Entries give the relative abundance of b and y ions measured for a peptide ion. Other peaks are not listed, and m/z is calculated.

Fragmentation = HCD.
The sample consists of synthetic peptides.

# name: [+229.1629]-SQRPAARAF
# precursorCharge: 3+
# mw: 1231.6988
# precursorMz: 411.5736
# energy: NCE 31
m/e, I(rel), ion
166.086, 15, y1
237.123, 5, y2
301.185, 45, b3(2+)
316.679, 11, y6(2+)
317.202, 19, b1
385.230, 4, b5(2+)
393.224, 2, y3
420.748, 9, b6(2+)
445.261, 25, b2
458.759, 3, y8(2+)
464.262, 21, y4
535.299, 28, y5
632.352, 100, y6

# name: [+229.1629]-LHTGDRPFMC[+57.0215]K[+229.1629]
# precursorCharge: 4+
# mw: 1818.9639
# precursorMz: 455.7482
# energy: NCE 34
m/e, I(rel), ion
240.660, 40, b2(2+)
268.657, 5, y2(2+)
291.184, 9, b3(2+)
303.842, 1, b6(3+)
319.695, 3, b4(2+)
334.177, 1, y3(2+)
336.193, 2, b7(3+)
343.254, 78, b1
356.528, 1, y6(3+)
376.276, 48, y1
377.208, 2, b5(2+)
385.215, 6, b8(3+)
447.560, 1, y9(3+)
480.313, 36, b2
482.239, 5, b10(3+)
493.246, 3, y10(3+)
534.288, 23, y6(2+)
536.306, 72, y2
577.319, 23, b8(2+)
591.802, 14, y7(2+)
620.312, 100, y8(2+)
642.840, 10, b9(2+)
667.347, 12, y3
670.836, 72, y9(2+)
722.855, 2, b10(2+)
753.409, 2, b5
814.415, 2, y4
911.468, 9, y5

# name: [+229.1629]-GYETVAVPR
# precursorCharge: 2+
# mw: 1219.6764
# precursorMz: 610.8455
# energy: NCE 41
m/e, I(rel), ion
175.119, 38, y1
272.172, 59, y2
287.192, 21, b1
371.240, 10, y3
442.277, 14, y4
450.255, 17, b2
541.346, 11, y5
579.298, 41, b3
642.393, 29, y6
680.345, 100, b4
771.436, 9, y7
779.414, 86, b5
850.451, 100, b6
934.499, 8, y8
949.519, 14, b7

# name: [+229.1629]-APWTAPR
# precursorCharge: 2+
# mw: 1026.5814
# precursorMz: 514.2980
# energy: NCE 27
m/e, I(rel), ion
175.119, 17, y1
272.172, 14, y2
301.207, 100, b1
343.209, 4, y3
364.198, 7, y6(2+)
444.257, 5, y4
584.339, 6, b3
630.336, 3, y5
685.387, 16, b4
727.389, 84, y6
756.424, 46, b5
853.477, 5, b6

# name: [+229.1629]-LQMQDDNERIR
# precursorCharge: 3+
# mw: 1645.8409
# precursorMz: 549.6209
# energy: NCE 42
m/e, I(rel), ion
175.119, 80, y1
222.656, 21, y3(2+)
287.177, 6, y4(2+)
288.203, 23, y2
343.254, 49, b1
344.198, 73, y5(2+)
401.712, 39, y6(2+)
444.304, 6, y3
459.225, 3, y7(2+)
471.313, 100, b2
573.347, 3, y4
588.775, 5, y9(2+)
602.353, 23, b3
652.804, 5, y10(2+)
680.330, 5, b9(2+)
687.390, 7, y5
730.412, 7, b4
736.872, 5, b10(2+)
802.417, 5, y6
845.439, 9, b5
960.466, 7, b6
1045.502, 2, y8

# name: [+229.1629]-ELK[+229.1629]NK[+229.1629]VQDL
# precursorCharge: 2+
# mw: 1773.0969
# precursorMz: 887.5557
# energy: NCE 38
m/e, I(rel), ion
359.213, 20, b1
472.297, 11, b2
650.931, 31, b5(2+)
651.911, 5, y7(2+)
700.466, 31, b6(2+)
708.453, 12, y8(2+)
764.495, 24, b7(2+)
822.008, 100, b8(2+)
829.555, 11, b3
831.514, 41, y5
943.598, 9, b4
945.557, 12, y6
1300.856, 2, b5
1302.815, 4, y7
1415.899, 3, y8

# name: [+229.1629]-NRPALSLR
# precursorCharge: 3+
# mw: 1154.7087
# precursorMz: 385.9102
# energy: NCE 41
m/e, I(rel), ion
175.119, 100, y1
250.661, 4, b2(2+)
288.203, 11, y2
299.187, 4, b3(2+)
334.706, 12, b4(2+)
344.213, 19, b1
375.235, 22, y3
391.248, 8, b5(2+)
434.764, 7, b6(2+)
488.319, 20, y4
500.314, 5, b2
559.356, 20, y5
656.409, 32, y6
668.404, 3, b4

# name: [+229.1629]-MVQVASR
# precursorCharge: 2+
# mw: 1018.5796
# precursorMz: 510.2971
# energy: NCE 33
m/e, I(rel), ion
175.119, 100, y1
262.151, 10, y2
361.211, 51, b1
432.257, 10, y4
460.279, 37, b2
560.315, 25, y5
588.338, 84, b3
659.383, 48, y6
687.406, 61, b4
758.443, 52, b5
845.475, 29, b6

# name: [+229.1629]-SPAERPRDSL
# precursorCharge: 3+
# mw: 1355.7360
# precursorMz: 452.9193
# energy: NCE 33
m/e, I(rel), ion
132.102, 29, y1
219.134, 11, y2
294.161, 18, y5(2+)
317.202, 68, b1
372.212, 61, y6(2+)
385.722, 64, b5(2+)
485.292, 82, b3
520.778, 29, y9(2+)
569.812, 4, b8(2+)
587.315, 100, y5
613.328, 7, b9(2+)
614.335, 46, b4

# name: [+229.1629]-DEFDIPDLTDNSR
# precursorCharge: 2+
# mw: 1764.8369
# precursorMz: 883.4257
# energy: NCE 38
m/e, I(rel), ion
175.119, 14, y1
262.151, 5, y2
345.197, 23, b1
376.194, 54, y3
474.240, 18, b2
491.221, 4, y4
592.269, 4, y5
621.308, 9, b3
705.353, 42, y6
736.335, 100, b4
820.380, 4, y7
849.419, 27, b5
917.432, 20, y8
1030.516, 25, y9
1061.499, 15, b7
1145.543, 4, y10
1174.583, 1, b8
1292.612, 4, y11
1390.658, 3, b10
1421.654, 3, y12
1591.733, 1, b12

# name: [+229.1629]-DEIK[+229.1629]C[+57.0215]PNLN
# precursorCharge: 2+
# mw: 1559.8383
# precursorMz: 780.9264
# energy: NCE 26
m/e, I(rel), ion
345.197, 12, b1
457.241, 6, y4
472.794, 8, b4(2+)
474.240, 10, b2
552.810, 13, b5(2+)
587.324, 8, b3
617.271, 5, y5
658.358, 41, b7(2+)
714.900, 100, b8(2+)
944.582, 13, b4
974.529, 10, y6
1087.613, 9, y7
1104.612, 13, b5
1216.656, 11, y8

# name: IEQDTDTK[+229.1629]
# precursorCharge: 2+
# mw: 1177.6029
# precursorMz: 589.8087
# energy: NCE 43
m/e, I(rel), ion
243.134, 16, b2
376.276, 68, y1
477.323, 100, y2
592.350, 39, y3
693.398, 34, y4
808.425, 21, y5
936.484, 7, y6